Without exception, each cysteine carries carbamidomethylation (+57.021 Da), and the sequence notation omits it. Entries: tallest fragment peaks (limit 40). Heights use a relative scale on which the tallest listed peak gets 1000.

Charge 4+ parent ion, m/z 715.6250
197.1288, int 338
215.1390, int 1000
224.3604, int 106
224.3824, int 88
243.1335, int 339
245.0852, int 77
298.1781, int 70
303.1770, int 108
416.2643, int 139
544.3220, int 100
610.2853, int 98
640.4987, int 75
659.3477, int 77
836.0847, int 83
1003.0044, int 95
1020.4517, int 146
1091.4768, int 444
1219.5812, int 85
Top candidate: EIITTAQVKEILDSVKADDMDQIQR - strong
Mods: none; Share of listed intensity explained: 73%; Bonds covered: 8 of 24; Taxon: Nitrososphaera viennensis; Residues the ladder does not order: E1-I2, I3-V15, D18-M20, Q24-R25
Marked peaks:
215.1390 a2
243.1335 b2
303.1770 y2
416.2643 y3
544.3220 y4
610.2853 y10^2+
659.3477 y5
1020.4517 y8
1091.4768 y9
1219.5812 y10

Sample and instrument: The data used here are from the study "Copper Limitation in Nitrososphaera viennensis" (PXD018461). Sample source (organism): Nitrososphaera viennensis EN76. The sample: strain: EN76; material: cells; treatment: copper limitation (TETA chelator); time: 13 days; extract: TRIzol protein extract. Peptides were generated by digestion with trypsin. The measurements were made on Q Exactive Plus. Note that fragments of known charge are reported as if singly charged.